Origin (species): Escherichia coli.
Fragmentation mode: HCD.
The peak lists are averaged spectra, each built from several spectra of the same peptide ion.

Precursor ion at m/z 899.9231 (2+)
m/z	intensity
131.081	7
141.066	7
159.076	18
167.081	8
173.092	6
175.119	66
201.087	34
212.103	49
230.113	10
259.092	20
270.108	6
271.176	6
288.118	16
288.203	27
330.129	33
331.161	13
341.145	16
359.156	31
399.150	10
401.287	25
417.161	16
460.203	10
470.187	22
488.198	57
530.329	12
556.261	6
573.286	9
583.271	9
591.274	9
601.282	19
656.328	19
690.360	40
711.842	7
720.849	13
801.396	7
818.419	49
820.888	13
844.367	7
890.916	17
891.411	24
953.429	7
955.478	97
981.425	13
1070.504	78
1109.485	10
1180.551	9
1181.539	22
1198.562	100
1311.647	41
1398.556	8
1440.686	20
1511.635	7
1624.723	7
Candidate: ASAEEIQDHQC[Carbamidomethyl]EILR
Estimated confidence: high
Chemical formula: C73H119N23O28S
Calculated mass: 1797.8316 Da
Matched intensity: 98%
Protein: CDP-diacylglycerol pyrophosphatase (cdh, P06282)
Protein's organism: Escherichia coli
Assignments: a(2)+ 131.081, b(2)-H2O+ 141.066, b(2)+ 159.076, int. AE-CO 173.092, y(1)+ 175.119, int. AE 201.087, b(3)-H2O+ 212.103, b(3)+ 230.113, int. EE 259.092, int. SAE-H2O 270.108, y(2)-NH3+ 271.176, int. SAE 288.118, y(2)+ 288.203, int. AEE 330.129, a(4)+ 331.161, b(4)-H2O+ 341.145, b(4)+ 359.156, y(3)+ 401.287, int. SAEE 417.161, a(5)+ 460.203, b(5)-H2O+ 470.187, b(5)+ 488.198, y(4)+ 530.329, a(6)+ 573.286, b(6)-H2O+ 583.271, y(9)-NH3++ 591.274, b(6)+ 601.282, y(10)++ 656.328, y(5)+ 690.360, y(11)-H2O++ 711.842, y(11)++ 720.849, y(6)-NH3+ 801.396, y(6)+ 818.419, y(13)++ 820.888, b(8)+ 844.367, prec-H2O++ 890.916, prec-NH3++ 891.411, a(9)+ 953.429, y(7)+ 955.478, b(9)+ 981.425, y(8)+ 1070.504, b(10)+ 1109.485, y(9)-H2O+ 1180.551, y(9)-NH3+ 1181.539, y(9)+ 1198.562, y(10)+ 1311.647, b(12)+ 1398.556, y(11)+ 1440.686, b(13)+ 1511.635, b(14)+ 1624.723